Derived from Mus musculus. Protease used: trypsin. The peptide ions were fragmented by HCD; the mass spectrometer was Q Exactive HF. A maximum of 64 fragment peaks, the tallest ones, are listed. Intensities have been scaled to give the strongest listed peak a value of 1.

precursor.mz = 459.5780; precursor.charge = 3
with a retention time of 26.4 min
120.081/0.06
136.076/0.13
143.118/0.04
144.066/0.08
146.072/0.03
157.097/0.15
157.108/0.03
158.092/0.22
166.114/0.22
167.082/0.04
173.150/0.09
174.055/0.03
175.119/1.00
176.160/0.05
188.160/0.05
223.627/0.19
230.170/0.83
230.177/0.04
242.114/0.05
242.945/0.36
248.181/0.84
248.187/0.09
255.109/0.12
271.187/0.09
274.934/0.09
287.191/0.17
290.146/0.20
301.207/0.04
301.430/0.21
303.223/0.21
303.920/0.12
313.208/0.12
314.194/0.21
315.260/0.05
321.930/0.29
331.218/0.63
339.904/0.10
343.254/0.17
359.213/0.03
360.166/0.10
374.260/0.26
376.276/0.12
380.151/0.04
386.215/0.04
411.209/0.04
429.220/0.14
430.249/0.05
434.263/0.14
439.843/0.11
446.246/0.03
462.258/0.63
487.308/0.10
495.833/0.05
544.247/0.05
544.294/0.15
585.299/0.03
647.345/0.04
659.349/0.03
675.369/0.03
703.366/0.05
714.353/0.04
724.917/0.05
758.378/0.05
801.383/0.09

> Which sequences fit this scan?
  (tmt)-TMPSGLDDRR (confidence 99%)

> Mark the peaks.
{"y1+": 175.119, "y2++": 166.114, "y3+": 446.246, "y3++": 223.627, "b1+": 331.218, "b2+": 462.258, "b5+": 703.366, "y1-H2O+": 157.108, "y1-NH3+": 158.092, "y2-H2O+": 313.208, "y2-NH3+": 314.194, "y3-NH3+": 429.220, "y4-NH3+": 544.247, "y6-NH3+": 714.353, "y7-NH3+": 801.383, "a1+": 303.223, "a2+": 434.263, "a5+": 675.369, "PSG internal": 242.114, "cleaved tag": 230.170}

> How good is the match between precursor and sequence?
By calculation the m/z is 459.5766, which means an error of +3.0 ppm.